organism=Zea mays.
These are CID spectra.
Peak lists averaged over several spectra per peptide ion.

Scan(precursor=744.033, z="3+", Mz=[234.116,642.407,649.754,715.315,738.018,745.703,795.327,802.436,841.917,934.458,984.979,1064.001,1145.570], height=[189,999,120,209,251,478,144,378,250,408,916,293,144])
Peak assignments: 642.407 [y6], 802.436 [y7 +C[+57.0215]], 1145.570 [y10 +DDL], 841.917 [y14(2+)], 934.458 [y16(2+) +GQ], 984.979 [y17(2+) +T], 649.754 [b11-NH3(2+)], 234.116 [a2], 738.018 [prec-H2O(3+)]
Ranking:
1. NFTGQFDKFDDLC[+57.0215]PLVSVK (0.90)
PTMs: carbamidomethylation on C13
Formula: C101H152N24O31S
Calculated monoisotopic mass: 2229.0776 Da
Intensity explained: 76%
Bond coverage: 6 of 18
Order not shown by the fragments: N1-F2, G4-Q5, F6-F9, D10-L12, P14-K19